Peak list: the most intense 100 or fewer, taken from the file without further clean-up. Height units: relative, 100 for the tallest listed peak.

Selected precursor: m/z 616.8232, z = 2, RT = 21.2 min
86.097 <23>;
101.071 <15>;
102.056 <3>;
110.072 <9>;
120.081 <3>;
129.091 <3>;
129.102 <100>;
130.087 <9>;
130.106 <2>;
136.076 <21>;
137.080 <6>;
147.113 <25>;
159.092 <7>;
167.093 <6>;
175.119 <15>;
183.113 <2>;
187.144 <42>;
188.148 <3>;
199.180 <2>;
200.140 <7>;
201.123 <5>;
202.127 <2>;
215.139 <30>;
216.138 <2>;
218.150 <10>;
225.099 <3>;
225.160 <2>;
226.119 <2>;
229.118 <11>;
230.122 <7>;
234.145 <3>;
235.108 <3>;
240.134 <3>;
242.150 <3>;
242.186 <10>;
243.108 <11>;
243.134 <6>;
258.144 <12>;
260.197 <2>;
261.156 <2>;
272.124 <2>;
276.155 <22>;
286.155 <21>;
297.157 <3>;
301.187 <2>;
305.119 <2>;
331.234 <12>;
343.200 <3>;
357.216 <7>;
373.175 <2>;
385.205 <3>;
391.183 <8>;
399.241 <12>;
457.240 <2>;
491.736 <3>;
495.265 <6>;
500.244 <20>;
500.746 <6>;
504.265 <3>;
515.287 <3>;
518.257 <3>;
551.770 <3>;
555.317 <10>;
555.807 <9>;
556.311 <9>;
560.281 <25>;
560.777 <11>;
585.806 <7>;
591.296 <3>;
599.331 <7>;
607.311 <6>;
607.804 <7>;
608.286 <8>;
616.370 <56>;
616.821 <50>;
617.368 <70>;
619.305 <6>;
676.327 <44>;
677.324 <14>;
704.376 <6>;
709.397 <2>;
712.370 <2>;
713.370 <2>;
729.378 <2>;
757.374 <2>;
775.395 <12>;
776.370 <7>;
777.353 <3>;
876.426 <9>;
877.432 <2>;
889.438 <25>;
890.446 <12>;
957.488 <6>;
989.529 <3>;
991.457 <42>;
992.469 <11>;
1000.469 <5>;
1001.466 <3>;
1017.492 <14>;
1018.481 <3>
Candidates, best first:
#1 LKN(+0.98)GDLSIDEK (almost certain, 99%)
Error: +1.8 ppm
Share of listed intensity explained: 35%
Backbone bonds with an ion: 9 of 10
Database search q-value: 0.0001
Taxon: Psylliodes chrysocephalus
Ion assignments: [(86.097, "immonium L/I"), (102.056, "immonium E"), (129.102, "y1-H2O"), (130.087, "y1-NH3"), (130.106, "y1-H2O M+1"), (147.113, "y1"), (225.160, "b2-NH3"), (242.186, "b2"), (258.144, "y2-H2O"), (276.155, "y2"), (357.216, "b3"), (373.175, "y3-H2O"), (391.183, "y3"), (504.265, "y4"), (551.770, "y10-NH3++"), (560.281, "y10++"), (591.296, "y5"), (616.821, "parent++"), (704.376, "y6"), (729.378, "b7"), (876.426, "y8"), (877.432, "y8 M+1"), (957.488, "b9"), (991.457, "y9"), (992.469, "y9 M+1")]

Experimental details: Species sampled: Psylliodes chrysocephalus. The sample: material: whole body, adult females (pool of 4). The digestion used trypsin. The mass spectrometer used was Q Exactive, with HCD as the fragmentation method.